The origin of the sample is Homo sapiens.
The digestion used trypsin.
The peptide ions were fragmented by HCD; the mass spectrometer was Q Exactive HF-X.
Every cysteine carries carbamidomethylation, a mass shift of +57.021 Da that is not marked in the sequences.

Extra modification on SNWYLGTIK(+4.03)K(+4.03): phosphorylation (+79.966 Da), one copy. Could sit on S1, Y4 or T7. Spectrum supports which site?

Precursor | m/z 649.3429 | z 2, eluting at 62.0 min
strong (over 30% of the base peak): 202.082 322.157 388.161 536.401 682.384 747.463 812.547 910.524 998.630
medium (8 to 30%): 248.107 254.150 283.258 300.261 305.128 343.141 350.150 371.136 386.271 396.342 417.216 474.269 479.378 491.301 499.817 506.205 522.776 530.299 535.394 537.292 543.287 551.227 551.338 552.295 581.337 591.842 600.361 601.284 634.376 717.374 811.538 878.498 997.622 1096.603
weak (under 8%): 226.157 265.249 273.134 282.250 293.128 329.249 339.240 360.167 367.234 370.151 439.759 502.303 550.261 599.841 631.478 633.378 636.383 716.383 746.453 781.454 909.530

The ions b4 at 551.227, y5 at 634.376 and y6 at 747.463 fit T7 and not Y4. Localization to T7 is in line with b2 at 202.082, b3 at 388.161 and y7 at 910.524; localization to S1 is not. The modification is placed on T7, which gives SNWYLGT(+79.97)IK(+4.03)K(+4.03).

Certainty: very high, 99%
Matched peaks:
* 283.26 = y2
* 396.34 = y3
* 634.38 = y5
* 747.46 = y6
* 910.52 = y7
* 1096.60 = y8
* 202.08 = b2
* 388.16 = b3
* 551.23 = b4
* 265.25 = y2-H2O
* 479.38 = y4-H3PO4
* 536.40 = y5-H3PO4
* 812.55 = y7-H3PO4
* 998.63 = y8-H3PO4
* 499.82 = y8-H3PO4^2
* 370.15 = b3-H2O
* 371.14 = b3-NH3
* 360.17 = a3
* 600.36 = prec-H3PO4^2
* 322.16 = internal WY-CO
* 350.15 = internal WY